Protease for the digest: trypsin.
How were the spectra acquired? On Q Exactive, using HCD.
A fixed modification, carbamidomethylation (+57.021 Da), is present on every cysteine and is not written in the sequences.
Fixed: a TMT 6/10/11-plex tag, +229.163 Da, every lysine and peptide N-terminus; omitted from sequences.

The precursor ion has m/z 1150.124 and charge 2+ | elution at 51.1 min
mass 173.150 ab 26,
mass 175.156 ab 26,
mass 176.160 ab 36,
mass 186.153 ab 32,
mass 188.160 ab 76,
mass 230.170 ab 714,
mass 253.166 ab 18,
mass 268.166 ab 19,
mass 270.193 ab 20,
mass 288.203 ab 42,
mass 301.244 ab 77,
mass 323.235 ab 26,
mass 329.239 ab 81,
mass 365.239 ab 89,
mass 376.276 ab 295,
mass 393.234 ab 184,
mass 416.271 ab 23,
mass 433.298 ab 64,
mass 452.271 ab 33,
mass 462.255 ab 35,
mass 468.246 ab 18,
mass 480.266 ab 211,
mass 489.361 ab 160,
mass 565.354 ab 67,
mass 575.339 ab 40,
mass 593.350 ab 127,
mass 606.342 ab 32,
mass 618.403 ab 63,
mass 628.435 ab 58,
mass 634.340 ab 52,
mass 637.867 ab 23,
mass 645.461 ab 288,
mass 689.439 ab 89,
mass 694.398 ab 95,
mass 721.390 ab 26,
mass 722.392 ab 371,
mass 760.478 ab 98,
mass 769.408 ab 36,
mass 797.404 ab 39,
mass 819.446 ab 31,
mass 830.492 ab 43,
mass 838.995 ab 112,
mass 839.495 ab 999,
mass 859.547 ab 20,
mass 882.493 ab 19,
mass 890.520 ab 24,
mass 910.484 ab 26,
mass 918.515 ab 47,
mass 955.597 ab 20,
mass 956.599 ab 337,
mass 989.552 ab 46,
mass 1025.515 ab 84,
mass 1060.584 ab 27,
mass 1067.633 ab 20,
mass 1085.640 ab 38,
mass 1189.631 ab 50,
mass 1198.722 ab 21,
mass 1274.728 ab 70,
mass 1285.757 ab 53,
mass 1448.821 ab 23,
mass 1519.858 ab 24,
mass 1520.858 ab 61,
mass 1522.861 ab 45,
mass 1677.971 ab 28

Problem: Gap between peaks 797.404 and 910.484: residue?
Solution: Measured gap 113.080 versus residue mass 113.084: a match to leucine or isoleucine (L/I).

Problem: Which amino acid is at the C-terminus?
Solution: K, lysine.

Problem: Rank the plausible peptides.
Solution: VSW[Dioxidation]YLDGNEITDLRK
Certainty: 0.90
Next best: none

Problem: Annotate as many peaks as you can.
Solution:
- 230.170: whole tag
- 301.244: a1
- 329.239: b1
- 376.276: y1
- 416.271: b2
- 606.342: a3
- 628.435: y3-NH3
- 634.340: b3
- 637.867: y9++
- 645.461: y3
- 769.408: a4
- 797.404: b4
- 882.493: a5
- 910.484: b5
- 1025.515: b6
- 1274.728: y9

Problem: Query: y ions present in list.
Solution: y1, y3 and y9.